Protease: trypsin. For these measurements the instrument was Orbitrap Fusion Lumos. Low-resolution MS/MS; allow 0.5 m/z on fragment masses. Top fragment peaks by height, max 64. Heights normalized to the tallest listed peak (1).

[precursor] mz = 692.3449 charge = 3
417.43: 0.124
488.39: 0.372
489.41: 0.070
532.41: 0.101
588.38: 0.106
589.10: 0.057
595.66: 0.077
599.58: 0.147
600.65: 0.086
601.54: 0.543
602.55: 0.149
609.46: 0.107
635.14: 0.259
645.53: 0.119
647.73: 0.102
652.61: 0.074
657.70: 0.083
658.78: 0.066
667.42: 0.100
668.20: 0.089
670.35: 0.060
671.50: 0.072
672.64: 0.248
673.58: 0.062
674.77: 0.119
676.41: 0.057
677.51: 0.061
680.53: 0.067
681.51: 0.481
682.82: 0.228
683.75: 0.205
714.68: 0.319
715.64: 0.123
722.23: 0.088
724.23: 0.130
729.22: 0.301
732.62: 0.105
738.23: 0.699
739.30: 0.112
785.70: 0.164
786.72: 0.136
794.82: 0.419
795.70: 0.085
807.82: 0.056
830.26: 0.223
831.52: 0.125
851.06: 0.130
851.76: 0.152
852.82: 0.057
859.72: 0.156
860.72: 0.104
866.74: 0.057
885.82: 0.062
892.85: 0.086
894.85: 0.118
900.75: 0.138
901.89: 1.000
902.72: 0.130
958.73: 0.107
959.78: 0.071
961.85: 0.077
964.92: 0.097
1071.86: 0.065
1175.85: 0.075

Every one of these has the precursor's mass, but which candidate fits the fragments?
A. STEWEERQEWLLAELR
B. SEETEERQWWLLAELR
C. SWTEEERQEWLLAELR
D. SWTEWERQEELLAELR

The peptide is SWTEEERQEWLLAELR (C).

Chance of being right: 0.99
Fragment assignments:
m/z 417.43: y3
m/z 488.39: y4
m/z 489.41: y4 isotope
m/z 588.38: b9²⁺
m/z 601.54: y5
m/z 602.55: y5 isotope
m/z 657.70: y10²⁺
m/z 672.64: b10-H2O²⁺
m/z 681.51: b10²⁺
m/z 714.68: y6
m/z 715.64: y6 isotope
m/z 722.23: y11²⁺
m/z 729.22: b11-H2O²⁺
m/z 738.23: b11²⁺
m/z 785.70: b12-H2O²⁺
m/z 794.82: b12²⁺
m/z 830.26: b13²⁺
m/z 851.06: y13²⁺
m/z 894.85: b14²⁺
m/z 900.75: y7
m/z 901.89: y14²⁺